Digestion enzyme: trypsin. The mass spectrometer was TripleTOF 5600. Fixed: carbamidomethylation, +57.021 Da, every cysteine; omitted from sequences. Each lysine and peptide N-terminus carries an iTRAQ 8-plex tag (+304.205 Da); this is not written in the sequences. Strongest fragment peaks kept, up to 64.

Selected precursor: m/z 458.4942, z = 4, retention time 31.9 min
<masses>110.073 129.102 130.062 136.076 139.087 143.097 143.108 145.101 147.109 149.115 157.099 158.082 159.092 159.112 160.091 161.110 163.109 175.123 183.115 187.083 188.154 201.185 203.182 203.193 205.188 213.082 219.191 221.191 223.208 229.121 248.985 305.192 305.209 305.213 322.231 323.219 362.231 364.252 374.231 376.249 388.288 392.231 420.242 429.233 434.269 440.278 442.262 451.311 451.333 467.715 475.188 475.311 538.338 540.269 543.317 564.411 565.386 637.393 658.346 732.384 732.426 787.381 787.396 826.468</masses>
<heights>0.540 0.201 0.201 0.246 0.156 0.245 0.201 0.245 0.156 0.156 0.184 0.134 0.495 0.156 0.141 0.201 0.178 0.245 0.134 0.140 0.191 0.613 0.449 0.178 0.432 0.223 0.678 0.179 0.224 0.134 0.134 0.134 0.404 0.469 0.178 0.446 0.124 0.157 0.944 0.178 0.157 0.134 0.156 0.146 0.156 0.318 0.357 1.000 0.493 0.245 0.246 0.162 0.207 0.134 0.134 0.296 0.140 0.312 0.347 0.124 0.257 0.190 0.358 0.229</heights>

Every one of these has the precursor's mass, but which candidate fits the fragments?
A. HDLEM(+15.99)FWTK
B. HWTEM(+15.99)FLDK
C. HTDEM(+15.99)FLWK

(C)
Counting the matched b and y ions gives 1 for A, 1 for B and 6 for C.

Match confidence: confident
Fragment ions:
m/z 451.311: y1
m/z 110.073: imm H
m/z 159.092: imm W
m/z 305.213: tag ion
m/z 787.396: b4
m/z 658.346: b3
m/z 637.393: y2
m/z 467.715: b5++
m/z 543.317: b2